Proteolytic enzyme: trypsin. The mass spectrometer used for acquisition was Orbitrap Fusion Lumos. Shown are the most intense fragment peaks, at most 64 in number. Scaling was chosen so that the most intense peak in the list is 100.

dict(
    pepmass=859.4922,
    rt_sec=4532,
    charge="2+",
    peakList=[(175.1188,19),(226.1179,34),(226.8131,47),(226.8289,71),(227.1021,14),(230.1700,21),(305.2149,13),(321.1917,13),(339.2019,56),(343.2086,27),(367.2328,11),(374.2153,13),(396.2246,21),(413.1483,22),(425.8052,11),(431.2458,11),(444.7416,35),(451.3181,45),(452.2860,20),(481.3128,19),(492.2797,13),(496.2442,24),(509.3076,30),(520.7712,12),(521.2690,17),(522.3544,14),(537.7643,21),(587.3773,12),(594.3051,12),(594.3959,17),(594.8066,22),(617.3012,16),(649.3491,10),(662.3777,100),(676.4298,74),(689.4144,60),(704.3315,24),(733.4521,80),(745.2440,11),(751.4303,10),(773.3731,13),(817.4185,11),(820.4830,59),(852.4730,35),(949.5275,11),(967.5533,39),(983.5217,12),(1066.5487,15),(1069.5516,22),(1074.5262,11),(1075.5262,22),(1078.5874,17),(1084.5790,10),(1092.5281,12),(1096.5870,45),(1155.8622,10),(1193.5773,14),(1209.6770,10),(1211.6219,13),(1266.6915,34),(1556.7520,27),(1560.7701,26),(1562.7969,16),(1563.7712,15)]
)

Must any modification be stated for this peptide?
Yes. Modification(s): a TMTpro tag on K14.

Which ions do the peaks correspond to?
{"y1 +K(tmtpro)": 451.3181, "y2 +A": 522.3544, "y4 +PG": 676.4298, "y5 +G": 733.4521, "y6 +S": 820.4830, "y7 +F": 967.5533, "y8 +E": 1096.5870, "y9 +I": 1209.6770, "y10 +G": 1266.6915, "b3 +LPQ": 339.2019, "b4 +L": 452.2860, "b5 +G": 509.3076, "b7 +IE": 751.4303, "y8-H2O": 1078.5874, "b3-H2O": 321.1917, "b5-NH3": 492.2797, "a5": 481.3128, "internal PGA": 226.1179, "internal PQLG": 396.2246, "cleaved tag": 305.2149}

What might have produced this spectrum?
LPQLGIEFSGPGAK(tmtpro)
Confidence: 99%

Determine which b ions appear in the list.
b3, b4, b5 and b7.

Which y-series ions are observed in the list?
y1, y2, y4, y5, y6, y7, y8, y9 and y10.